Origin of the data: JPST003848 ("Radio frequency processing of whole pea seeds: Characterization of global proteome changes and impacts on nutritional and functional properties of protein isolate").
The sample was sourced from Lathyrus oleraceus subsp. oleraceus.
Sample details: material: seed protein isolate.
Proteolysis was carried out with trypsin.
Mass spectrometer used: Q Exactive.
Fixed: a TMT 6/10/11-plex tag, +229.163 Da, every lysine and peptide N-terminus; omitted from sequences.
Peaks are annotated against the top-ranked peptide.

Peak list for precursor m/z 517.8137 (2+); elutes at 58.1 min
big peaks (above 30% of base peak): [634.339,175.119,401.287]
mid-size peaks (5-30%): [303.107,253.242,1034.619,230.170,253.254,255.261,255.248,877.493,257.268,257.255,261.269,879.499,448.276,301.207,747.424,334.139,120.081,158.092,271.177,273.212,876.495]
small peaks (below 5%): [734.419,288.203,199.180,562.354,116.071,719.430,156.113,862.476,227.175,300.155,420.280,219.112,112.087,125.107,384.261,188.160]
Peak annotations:
ion	m/z
immonium R-NH3	112.087
immonium F	120.081
y1-NH3	158.092
y1	175.119
LL-CO internal	199.180
FA internal	219.112
LL internal	227.175
cleaved tag	230.170
y2-NH3	271.177
a1	273.212
y2	288.203
ADL internal	300.155
b1	301.207
FAD internal	334.139
y3-NH3	384.261
y3	401.287
a2	420.280
b2	448.276
b4	634.339
a5	719.430
y6	734.419
b5	747.424
prec	1034.619
Plausible peptides:
1) AFADLLR (95%)
Modifications: only the fixed ones
Share of listed intensity explained: 61%
Bond coverage: 5 of 6
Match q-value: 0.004